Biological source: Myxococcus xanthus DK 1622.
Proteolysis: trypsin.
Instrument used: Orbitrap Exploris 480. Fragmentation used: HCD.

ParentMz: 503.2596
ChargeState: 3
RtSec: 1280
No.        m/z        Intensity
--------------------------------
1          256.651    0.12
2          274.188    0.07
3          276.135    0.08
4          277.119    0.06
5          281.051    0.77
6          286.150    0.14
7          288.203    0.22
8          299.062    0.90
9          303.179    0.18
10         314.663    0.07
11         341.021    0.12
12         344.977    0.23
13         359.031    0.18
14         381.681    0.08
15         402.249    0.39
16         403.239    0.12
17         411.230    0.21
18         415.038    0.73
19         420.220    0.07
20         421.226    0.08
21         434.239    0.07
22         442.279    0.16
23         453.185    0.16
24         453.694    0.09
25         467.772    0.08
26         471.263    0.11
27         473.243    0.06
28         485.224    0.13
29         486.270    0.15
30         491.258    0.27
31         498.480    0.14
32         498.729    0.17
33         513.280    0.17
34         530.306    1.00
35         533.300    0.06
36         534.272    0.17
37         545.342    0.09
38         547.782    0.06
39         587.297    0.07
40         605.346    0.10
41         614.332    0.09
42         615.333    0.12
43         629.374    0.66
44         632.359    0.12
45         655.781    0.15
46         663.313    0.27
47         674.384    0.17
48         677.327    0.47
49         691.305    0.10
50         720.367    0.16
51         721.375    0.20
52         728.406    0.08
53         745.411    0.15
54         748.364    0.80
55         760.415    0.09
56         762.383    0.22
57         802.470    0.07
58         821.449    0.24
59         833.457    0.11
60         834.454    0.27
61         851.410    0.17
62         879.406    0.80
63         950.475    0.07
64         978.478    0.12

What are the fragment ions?
y(2)	303.18
y(3)	402.25
y(4)	530.31
y(5)	629.37
y(6)	760.42
b(2)	286.15
b(5)	677.33
b(6)	748.36
b(7)	879.41
b(8)	978.48
y(4)-NH3	513.28
a(6)	720.37
a(7)	851.41
a(8)	950.48

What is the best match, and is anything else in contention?
ERYLDAMVQVQR
Confidence: secure
Close rivals: n/a

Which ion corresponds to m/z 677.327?
m/z: 677.327 | Ion: b(5) | Description: the first 5 residues (ERYLD), charge 1+

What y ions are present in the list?
y2, y3, y4, y5 and y6.

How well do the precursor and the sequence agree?
The theoretical value, m/z 503.2610, yields a relative error of -2.9 ppm.